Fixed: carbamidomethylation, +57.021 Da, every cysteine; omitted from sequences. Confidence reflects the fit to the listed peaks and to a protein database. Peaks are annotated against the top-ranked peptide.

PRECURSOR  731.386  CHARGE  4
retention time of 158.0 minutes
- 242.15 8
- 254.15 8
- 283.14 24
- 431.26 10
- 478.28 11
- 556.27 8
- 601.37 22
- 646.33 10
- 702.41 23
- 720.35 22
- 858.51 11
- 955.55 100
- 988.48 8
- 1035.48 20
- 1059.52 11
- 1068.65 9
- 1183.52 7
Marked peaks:
y5 431.26
y7 +GI 601.37
y8 +T 702.41
y10 +GV 858.51
y11 +P 955.55
y11 2+ 478.28
y12 +L 1068.65
b7 720.35
b9 +WE 1035.48
int. PGV 254.15
Likeliest peptide: VGADTYIWEFVSGSSAALLPGVTGIGGLGK, strong
Intensity explained: 76% | Backbone bonds with an ion: 8 of 29 | Residues the ladder does not order: V1-I7, W8-E9, F10-L18, G21-V22, G24-I25, G26-K30

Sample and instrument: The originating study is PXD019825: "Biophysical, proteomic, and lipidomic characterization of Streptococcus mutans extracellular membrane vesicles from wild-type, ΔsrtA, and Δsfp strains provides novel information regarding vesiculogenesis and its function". The biological source of the sample is Streptococcus mutans serotype C. Sample conditions: material: cytoplasmic membrane; medium: Terleckyj defined medium; genotype: srtA deletion. The peptides result from digestion with trypsin. These spectra were measured on Q Exactive HF.